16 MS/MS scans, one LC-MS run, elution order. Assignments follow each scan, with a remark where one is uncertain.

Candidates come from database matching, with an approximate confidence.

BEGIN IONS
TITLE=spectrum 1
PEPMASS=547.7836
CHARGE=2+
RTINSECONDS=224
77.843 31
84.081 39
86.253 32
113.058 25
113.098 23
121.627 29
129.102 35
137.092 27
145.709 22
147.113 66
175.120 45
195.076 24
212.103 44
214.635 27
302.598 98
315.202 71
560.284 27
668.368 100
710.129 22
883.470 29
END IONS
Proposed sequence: NPNTPQQPAK
P(correct): 90%
Modified residues: none
Chemical formula: C46H75N15O16
Calculated mass: 1093.5516 Da
Precursor mass error: +0.9 ppm
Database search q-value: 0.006
Taxon: Aspergillus brasiliensis
Marked peaks:
* 84.08 = imm. K-NH3
* 129.10 = y1-H2O
* 147.11 = y1
* 195.08 = b2-NH3
* 212.10 = b2
* 315.20 = y3
* 668.37 = y6
* 883.47 = y8

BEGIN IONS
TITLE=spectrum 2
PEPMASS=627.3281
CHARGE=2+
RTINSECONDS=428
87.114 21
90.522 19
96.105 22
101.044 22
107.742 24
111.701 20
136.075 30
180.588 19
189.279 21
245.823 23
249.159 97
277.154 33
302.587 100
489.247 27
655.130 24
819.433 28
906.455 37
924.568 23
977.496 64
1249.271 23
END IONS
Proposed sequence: YIASGSGDKTVR
P(correct): 90%
Modified residues: none
Chemical formula: C53H88N16O19
Calculated mass: 1252.6412 Da
Precursor mass error: +0.4 ppm
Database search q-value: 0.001
Taxon: Aspergillus brasiliensis
Marked peaks:
* 136.08 = imm. Y
* 249.16 = a2
* 277.15 = b2
* 489.25 = y10²⁺
* 819.43 = y8
* 906.46 = y9
* 977.50 = y10

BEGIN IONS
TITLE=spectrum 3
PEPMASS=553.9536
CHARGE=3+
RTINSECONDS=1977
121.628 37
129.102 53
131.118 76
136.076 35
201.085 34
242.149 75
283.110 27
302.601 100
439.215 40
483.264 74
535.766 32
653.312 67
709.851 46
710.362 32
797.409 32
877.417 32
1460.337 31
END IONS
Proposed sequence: LQIAEIDHQEPNPR
P(correct): 90%
Modified residues: none
Chemical formula: C71H114N22O24
Calculated mass: 1658.8376 Da
Precursor mass error: +0.8 ppm
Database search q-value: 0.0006
Taxon: Aspergillus brasiliensis
Marked peaks:
* 201.09 = int. AE
* 242.15 = b2
* 439.22 = y7²⁺
* 483.26 = y4
* 653.31 = y11²⁺
* 709.85 = y12²⁺
* 877.42 = y7

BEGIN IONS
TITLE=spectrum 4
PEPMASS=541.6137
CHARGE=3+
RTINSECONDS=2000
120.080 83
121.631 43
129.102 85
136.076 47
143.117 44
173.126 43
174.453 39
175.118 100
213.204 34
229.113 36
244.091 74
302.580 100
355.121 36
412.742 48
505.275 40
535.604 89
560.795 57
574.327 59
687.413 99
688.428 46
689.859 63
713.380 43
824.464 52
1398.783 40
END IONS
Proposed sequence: QDQLENAHLQIGTR
P(correct): 90%
Modified residues: none
Chemical formula: C67H111N23O24
Calculated mass: 1621.8172 Da
Precursor mass error: +1.3 ppm
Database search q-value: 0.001
Taxon: Aspergillus brasiliensis
Marked peaks:
* 175.12 = y1
* 244.09 = b2
* 355.12 = b3-NH3
* 412.74 = y7²⁺
* 505.28 = y9²⁺
* 535.60 = prec-H2O³⁺
* 560.80 = y10-H2O²⁺
* 574.33 = y5
* 687.41 = y6
* 824.46 = y7

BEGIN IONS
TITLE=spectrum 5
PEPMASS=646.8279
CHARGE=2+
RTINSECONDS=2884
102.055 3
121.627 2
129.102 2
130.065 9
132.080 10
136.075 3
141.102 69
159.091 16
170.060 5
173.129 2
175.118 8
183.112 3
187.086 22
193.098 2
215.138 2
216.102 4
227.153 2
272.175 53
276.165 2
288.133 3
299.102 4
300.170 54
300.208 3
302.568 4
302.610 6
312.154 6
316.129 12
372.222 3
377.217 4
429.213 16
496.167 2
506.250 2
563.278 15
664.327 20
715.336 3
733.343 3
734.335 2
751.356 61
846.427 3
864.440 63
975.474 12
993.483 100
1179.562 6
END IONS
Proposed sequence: LWELSTGETTR
P(correct): 99%
Modified residues: none
Chemical formula: C56H89N15O20
Calculated mass: 1291.6408 Da
Precursor mass error: +0.3 ppm
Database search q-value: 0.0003
Taxon: Aspergillus brasiliensis
Marked peaks:
* 102.06 = imm. E
* 159.09 = imm. W
* 175.12 = y1
* 272.18 = a2
* 276.17 = y2
* 288.13 = int. WE-CO
* 300.17 = b2
* 316.13 = int. WE
* 377.22 = y3
* 429.21 = b3
* 563.28 = y5
* 664.33 = y6
* 733.34 = y7-H2O
* 734.34 = y7-NH3
* 751.36 = y7
* 846.43 = y8-H2O
* 864.44 = y8
* 975.47 = y9-H2O
* 993.48 = y9
* 1179.56 = y10

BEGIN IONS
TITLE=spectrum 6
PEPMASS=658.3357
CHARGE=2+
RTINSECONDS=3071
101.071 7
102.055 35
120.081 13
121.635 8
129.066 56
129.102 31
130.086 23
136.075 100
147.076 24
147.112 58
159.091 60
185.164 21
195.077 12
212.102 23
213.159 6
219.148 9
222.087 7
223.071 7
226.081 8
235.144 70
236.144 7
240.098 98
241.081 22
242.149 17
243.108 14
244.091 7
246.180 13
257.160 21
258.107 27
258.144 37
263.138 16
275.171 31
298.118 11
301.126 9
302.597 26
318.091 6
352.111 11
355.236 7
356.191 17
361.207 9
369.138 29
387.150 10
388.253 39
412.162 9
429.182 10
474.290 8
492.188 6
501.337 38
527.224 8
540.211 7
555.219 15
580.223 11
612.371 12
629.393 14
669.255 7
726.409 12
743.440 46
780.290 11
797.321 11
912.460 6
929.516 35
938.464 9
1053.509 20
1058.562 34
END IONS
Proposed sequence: EQEWNQLLQK
P(correct): 99%
Modified residues: none
Chemical formula: C58H90N16O19
Calculated mass: 1314.6568 Da
Precursor mass error: +0.0 ppm
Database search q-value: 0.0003
Taxon: Aspergillus brasiliensis
Marked peaks:
* 101.07 = imm. Q
* 102.06 = a1
* 129.10 = y1-H2O
* 130.09 = y1-NH3
* 147.11 = y1
* 159.09 = imm. W
* 240.10 = b2-H2O
* 241.08 = b2-NH3
* 242.15 = int. QL
* 243.11 = int. NQ
* 257.16 = y2-H2O
* 258.11 = b2
* 258.14 = y2-NH3
* 275.17 = y2
* 301.13 = int. WN
* 356.19 = int. NQL
* 369.14 = b3-H2O
* 387.15 = b3
* 388.25 = y3
* 501.34 = y4
* 555.22 = b4-H2O
* 612.37 = y5-NH3
* 629.39 = y5
* 669.26 = b5-H2O
* 726.41 = y6-NH3
* 743.44 = y6
* 797.32 = b6-H2O
* 929.52 = y7
* 1058.56 = y8

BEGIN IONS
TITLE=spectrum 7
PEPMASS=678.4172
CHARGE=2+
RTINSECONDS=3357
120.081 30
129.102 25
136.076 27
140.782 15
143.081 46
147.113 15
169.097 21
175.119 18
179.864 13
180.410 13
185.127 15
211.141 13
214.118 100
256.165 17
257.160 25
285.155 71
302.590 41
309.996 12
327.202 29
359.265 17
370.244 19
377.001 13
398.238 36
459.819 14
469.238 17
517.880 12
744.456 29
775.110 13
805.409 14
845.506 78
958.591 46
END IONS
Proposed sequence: AAAALITGNTIVIK
P(correct): 99%
Modified residues: none
Chemical formula: C61H110N16O18
Calculated mass: 1354.8184 Da
Precursor mass error: +1.1 ppm
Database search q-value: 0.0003
Taxon: Aspergillus brasiliensis
Marked peaks:
* 129.10 = y1-H2O
* 143.08 = b2
* 147.11 = y1
* 185.13 = int. AL
* 214.12 = b3
* 256.17 = int. AAL
* 257.16 = a4
* 285.16 = b4
* 327.20 = int. AAAL
* 359.27 = y3
* 370.24 = a5
* 398.24 = b5
* 744.46 = y7
* 845.51 = y8
* 958.59 = y9

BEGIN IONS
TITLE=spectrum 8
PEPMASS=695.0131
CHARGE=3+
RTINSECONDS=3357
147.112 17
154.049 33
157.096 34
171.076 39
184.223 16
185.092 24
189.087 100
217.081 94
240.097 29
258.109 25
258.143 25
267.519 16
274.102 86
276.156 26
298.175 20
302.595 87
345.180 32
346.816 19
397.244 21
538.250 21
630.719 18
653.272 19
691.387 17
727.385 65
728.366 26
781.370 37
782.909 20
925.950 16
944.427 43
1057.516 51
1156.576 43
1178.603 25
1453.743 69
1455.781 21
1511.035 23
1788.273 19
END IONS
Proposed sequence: SEGVEQPSIVLYKDFDEK
P(correct): 99%
Modified residues: none
Chemical formula: C93H143N21O33
Calculated mass: 2082.0157 Da
Precursor mass error: +0.8 ppm
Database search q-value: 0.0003
Taxon: Aspergillus brasiliensis
Marked peaks:
* 147.11 = y1
* 157.10 = int. GV
* 185.09 = int. PS
* 189.09 = a2
* 217.08 = b2
* 240.10 = int. EQ-H2O
* 258.11 = int. EQ
* 258.14 = y2-H2O
* 274.10 = b3
* 276.16 = y2
* 298.18 = int. PSI
* 397.24 = int. PSIV
* 538.25 = y4
* 653.27 = y5
* 727.39 = y12²⁺
* 781.37 = y6
* 782.91 = y13-NH3²⁺
* 944.43 = y7
* 1057.52 = y8
* 1156.58 = y9
* 1453.74 = y12

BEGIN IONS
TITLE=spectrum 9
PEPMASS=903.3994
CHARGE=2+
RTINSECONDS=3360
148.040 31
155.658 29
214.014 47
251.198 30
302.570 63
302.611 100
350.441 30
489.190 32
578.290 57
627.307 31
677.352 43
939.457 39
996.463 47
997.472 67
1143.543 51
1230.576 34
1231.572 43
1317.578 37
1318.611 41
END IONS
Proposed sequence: DTSNASSFGFDVTSSQR
P(correct): 90%
Modified residues: none
Chemical formula: C74H112N22O31
Calculated mass: 1804.7864 Da
Precursor mass error: -1.2 ppm
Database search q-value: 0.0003
Taxon: Aspergillus brasiliensis
Marked peaks:
* 489.19 = b5
* 578.29 = y5
* 677.35 = y6
* 939.46 = y8
* 996.46 = y9
* 1143.54 = y10
* 1230.58 = y11
* 1231.57 = y11 13C

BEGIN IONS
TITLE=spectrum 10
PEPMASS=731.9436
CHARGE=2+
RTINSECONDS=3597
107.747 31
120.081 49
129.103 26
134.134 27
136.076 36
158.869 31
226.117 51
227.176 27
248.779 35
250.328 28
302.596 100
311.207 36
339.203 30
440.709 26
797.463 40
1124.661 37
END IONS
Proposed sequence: GPAIILTPGFHLVK
P(correct): 60%
Marked peaks:
* 120.08 = imm. F
* 129.10 = y1-H2O
* 226.12 = b3
* 311.21 = a4
* 339.20 = b4
* 797.46 = y7
* 1124.66 = y10

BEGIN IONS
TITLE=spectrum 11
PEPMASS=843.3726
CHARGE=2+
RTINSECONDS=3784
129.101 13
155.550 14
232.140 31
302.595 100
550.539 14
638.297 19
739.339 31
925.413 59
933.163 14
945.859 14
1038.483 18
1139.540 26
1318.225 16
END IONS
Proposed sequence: SGSDAETLWTGSFDGR
P(correct): 90%
Modified residues: none
Chemical formula: C71H104N20O28
Calculated mass: 1684.7329 Da
Precursor mass error: -1.3 ppm
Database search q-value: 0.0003
Taxon: Aspergillus brasiliensis
Marked peaks:
* 232.14 = y2
* 638.30 = y6
* 739.34 = y7
* 925.41 = y8
* 1038.48 = y9
* 1139.54 = y10

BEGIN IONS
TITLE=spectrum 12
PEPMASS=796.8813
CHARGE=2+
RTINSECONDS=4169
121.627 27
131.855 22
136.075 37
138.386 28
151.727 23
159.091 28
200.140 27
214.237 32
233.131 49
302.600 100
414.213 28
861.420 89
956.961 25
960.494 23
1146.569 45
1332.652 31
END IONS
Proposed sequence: M(+15.99)LGEWVGLC(+57.02)QLDR
P(correct): 90%
Modified residues: oxidation on M1 and carbamidomethylation on C9
Chemical formula: C68H109N19O21S2
Calculated mass: 1591.7487 Da
Precursor mass error: -0.4 ppm
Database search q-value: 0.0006
Taxon: Aspergillus brasiliensis
Marked peaks:
* 159.09 = imm. W
* 233.13 = a2
* 861.42 = y7
* 960.49 = y8
* 1146.57 = y9
* 1332.65 = y11

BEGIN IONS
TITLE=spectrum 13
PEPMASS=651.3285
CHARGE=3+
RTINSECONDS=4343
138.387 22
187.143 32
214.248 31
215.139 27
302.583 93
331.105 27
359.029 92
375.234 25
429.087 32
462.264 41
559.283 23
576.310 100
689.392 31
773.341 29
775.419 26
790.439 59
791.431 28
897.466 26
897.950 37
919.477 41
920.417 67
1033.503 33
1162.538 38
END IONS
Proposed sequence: GTEDDRVFLETLNSISR
P(correct): 99%
Modified residues: none
Chemical formula: C82H134N24O31
Calculated mass: 1950.9647 Da
Precursor mass error: -0.5 ppm
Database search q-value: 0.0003
Taxon: Aspergillus brasiliensis
Marked peaks:
* 187.14 = int. TL-CO
* 215.14 = int. TL
* 375.23 = y3
* 462.26 = y4
* 559.28 = y5-NH3
* 576.31 = y5
* 689.39 = y6
* 773.34 = b7
* 775.42 = y13²⁺
* 790.44 = y7
* 897.47 = y15²⁺
* 919.48 = y8
* 920.42 = b8
* 1033.50 = b9
* 1162.54 = b10

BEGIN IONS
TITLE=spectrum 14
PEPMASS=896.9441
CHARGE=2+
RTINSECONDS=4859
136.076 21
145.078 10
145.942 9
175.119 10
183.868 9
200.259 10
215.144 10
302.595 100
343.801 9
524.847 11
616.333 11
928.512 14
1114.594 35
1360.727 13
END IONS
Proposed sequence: SQGC(+57.02)FVWAQLAAEAVR
P(correct): 90%
Modified residues: carbamidomethylation on C4
Chemical formula: C79H121N23O23S
Calculated mass: 1791.8726 Da
Precursor mass error: +0.6 ppm
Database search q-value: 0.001
Taxon: Aspergillus brasiliensis
Marked peaks:
* 175.12 = y1
* 616.33 = y6
* 928.51 = y9
* 1114.59 = y10
* 1360.73 = y12

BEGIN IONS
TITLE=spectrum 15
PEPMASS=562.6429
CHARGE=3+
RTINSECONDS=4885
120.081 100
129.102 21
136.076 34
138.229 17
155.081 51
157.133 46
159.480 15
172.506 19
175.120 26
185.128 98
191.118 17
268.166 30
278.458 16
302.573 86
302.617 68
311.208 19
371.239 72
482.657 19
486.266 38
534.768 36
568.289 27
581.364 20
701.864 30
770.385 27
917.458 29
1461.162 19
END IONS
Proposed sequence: IAVPGLAFFFHDPVR
P(correct): 99%
Modified residues: none
Chemical formula: C83H120N20O18
Calculated mass: 1684.9089 Da
Precursor mass error: -1.2 ppm
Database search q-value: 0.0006
Taxon: Aspergillus brasiliensis
Marked peaks:
* 120.08 = imm. F
* 155.08 = int. PG
* 157.13 = a2
* 175.12 = y1
* 185.13 = b2
* 268.17 = int. AVP
* 371.24 = y3
* 486.27 = y4
* 568.29 = y9²⁺
* 701.86 = y12²⁺
* 770.39 = y6
* 917.46 = y7

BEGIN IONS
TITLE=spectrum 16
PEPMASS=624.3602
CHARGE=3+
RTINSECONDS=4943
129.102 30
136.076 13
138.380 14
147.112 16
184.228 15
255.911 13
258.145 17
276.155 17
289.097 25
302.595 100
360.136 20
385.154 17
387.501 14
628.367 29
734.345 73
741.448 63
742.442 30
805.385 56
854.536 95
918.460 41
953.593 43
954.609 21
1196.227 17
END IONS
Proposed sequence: KISLADLIVLAGC(+57.02)AAVEK
P(correct): 90%
Modified residues: carbamidomethylation on C13
Chemical formula: C83H147N21O25S
Calculated mass: 1870.0598 Da
Precursor mass error: -0.5 ppm
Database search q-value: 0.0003
Taxon: Aspergillus brasiliensis
Marked peaks:
* 129.10 = y1-H2O
* 147.11 = y1
* 258.15 = y2-H2O
* 276.16 = y2
* 289.10 = int. AGC(+57.02)
* 628.37 = b6
* 734.35 = y7
* 741.45 = b7
* 805.39 = y8
* 854.54 = b8
* 918.46 = y9
* 953.59 = b9

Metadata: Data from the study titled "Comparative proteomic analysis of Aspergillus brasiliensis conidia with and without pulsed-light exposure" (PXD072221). The specimen is from Aspergillus brasiliensis CBS 101740. Digestion enzyme: trypsin. Instrument = Q Exactive HF.